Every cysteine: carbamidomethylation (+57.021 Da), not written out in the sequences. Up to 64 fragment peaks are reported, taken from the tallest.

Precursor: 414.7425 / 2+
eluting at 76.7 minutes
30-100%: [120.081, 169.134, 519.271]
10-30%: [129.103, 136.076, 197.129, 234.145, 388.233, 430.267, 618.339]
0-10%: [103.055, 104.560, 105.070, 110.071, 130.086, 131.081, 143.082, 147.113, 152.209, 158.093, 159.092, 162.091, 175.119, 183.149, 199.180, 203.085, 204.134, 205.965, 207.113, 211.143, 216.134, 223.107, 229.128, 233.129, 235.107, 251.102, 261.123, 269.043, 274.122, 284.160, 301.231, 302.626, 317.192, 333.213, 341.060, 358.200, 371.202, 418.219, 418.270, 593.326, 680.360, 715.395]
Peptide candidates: {"IPVMAAAR": 0.99}
Molecular formula: C36H65N11O9S | Calculated monoisotopic mass: 827.4687 Da | Precursor error: +2.1 ppm | Share of listed intensity explained: 24% | Protein match: Aromatic-amino-acid transaminase TyrB (tyrB, A0ABR4RGW2) | Protein positions: 43-50 | Neutral mass: 827.470 Da
Peak annotations:
y1-NH3 158.093
y1 175.119
a2 183.149
b2 211.143
y2-NH3 229.128
MAA internal 274.122
y3 317.192
y7^2 358.200
y4-NH3 371.202
y4 388.233
y5 519.271
y6 618.339
y7 715.395
Probably co-isolated: FSYPVSK (2+), giving y1 147.113, y2 234.145, b2 235.107, y3 333.213, y4 430.267, y5 593.326, y6 680.360

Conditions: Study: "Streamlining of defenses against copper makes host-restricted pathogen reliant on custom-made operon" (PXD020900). Taxon: Bordetella bronchiseptica. Recorded for this sample: material: cells; medium: Stainer-Scholte medium. Cleavage enzyme: trypsin. Measurements were performed with Q Exactive as the instrument.